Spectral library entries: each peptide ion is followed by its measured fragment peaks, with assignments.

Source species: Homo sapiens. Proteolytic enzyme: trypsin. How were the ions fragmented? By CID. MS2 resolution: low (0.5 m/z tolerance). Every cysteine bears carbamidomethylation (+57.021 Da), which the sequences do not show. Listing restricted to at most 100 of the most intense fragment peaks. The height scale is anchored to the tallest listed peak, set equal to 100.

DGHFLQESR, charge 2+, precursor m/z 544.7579
175.10 (5) <y1>
261.14 (4)
262.15 (16) <y2>
282.17 (12) <a3>
283.12 (8)
284.14 (10)
285.13 (8)
292.13 (6) <b3-H2O>
310.14 (14) <b3>
311.13 (4)
342.15 (3)
369.23 (5)
371.25 (3)
373.16 (5) <y3-H2O>
385.21 (3)
391.27 (6) <y3>
395.24 (4)
398.22 (7)
399.18 (4)
412.30 (4)
413.22 (11)
414.27 (5)
415.23 (4)
416.21 (28)
417.23 (7)
423.39 (6)
424.28 (4)
429.23 (8) <a4>
430.28 (5)
431.27 (5)
433.25 (4)
438.28 (3)
439.23 (5) <b4-H2O>
440.23 (3)
441.30 (4)
452.48 (6)
455.22 (3)
456.29 (4)
457.18 (14) <b4>
458.83 (76) <y7^2>
459.89 (6)
463.42 (3)
469.48 (9)
470.35 (6)
471.29 (4)
472.25 (7)
473.36 (7)
479.45 (7)
481.29 (6)
482.27 (4)
483.26 (8)
484.24 (8)
485.27 (10)
486.30 (6)
487.37 (25) <y8^2>
488.37 (5)
492.23 (4)
497.26 (5)
498.38 (7)
499.27 (9)
500.27 (10)
501.25 (10) <y4-H2O>
502.33 (11)
504.45 (4)
507.18 (6)
508.20 (12)
509.25 (15)
510.25 (5)
512.51 (5)
513.39 (11)
514.31 (9)
515.26 (9)
516.24 (7)
519.16 (16) <y4>
520.52 (9)
521.48 (5)
522.56 (4)
523.56 (4)
525.28 (42)
526.27 (100)
527.27 (86)
528.27 (19)
530.57 (3)
532.61 (5)
534.58 (14)
535.53 (44) <precursor-H2O^2>
536.35 (26)
570.21 (9) <b5>
632.35 (25) <y5>
633.38 (9) <y5 iso1>
657.36 (5)
698.39 (4) <b6>
703.44 (4)
760.80 (3)
779.42 (32) <y6>
780.41 (17) <y6 iso1>
827.42 (15) <b7>
828.42 (6) <b7 iso1>
829.44 (11)
846.40 (5)
ID confidence: 99%